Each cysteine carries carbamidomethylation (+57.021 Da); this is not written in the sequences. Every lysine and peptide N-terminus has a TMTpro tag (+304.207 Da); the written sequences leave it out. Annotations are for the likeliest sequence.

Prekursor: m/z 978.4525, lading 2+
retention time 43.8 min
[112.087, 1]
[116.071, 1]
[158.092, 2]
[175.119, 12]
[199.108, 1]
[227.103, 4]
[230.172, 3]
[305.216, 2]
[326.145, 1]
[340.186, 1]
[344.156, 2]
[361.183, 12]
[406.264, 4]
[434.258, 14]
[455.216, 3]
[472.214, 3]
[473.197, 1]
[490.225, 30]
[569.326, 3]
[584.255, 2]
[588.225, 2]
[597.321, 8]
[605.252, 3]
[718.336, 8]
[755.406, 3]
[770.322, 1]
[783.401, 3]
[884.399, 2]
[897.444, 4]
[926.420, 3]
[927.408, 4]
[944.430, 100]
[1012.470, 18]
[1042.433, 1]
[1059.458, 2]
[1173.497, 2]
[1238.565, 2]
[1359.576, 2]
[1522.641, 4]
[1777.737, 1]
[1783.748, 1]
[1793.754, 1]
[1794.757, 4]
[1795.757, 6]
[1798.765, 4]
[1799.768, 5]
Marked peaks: 112.09 immonium R-NH3, 158.09 y1-NH3, 175.12 y1, 199.11 PE-CO internal, 227.10 PE internal, 305.22 tag ion, 340.19 PEL internal, 344.16 y3-NH3, 361.18 y3, 406.26 a1, 434.26 b1, 455.22 DPEL internal, 472.21 y4-H2O, 473.20 y4-NH3, 490.23 y4, 569.33 a2, 584.26 PELDE internal, 588.23 y5-NH3, 597.32 b2, 605.25 y5, 718.34 y6, 755.41 a3, 783.40 b3, 897.44 b4, 926.42 y8-H2O, 927.41 y8-NH3, 944.43 y8, 1012.47 b5, 1042.43 y9-NH3, 1059.46 y9, 1173.50 y10, 1238.57 b7, 1359.58 y11, 1522.64 y12
Call: EYWNDPELDEGER
Assignment confidence: 0.99
Modifications: only the fixed ones; Chemical formula: C79[13C]7H123N19[15N]2O31; Theoretical neutral mass: 1954.8869 Da; Mass error: +1.8 ppm; Share of listed intensity explained: 90%; Species: Homo sapiens; Neutral mass: 1954.890 Da

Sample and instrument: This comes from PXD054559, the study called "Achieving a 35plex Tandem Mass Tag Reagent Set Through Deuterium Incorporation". Source species: Homo sapiens. Sample conditions: material: cells. The protein sample was treated with trypsin for digestion. Fragmentation was carried out by HCD.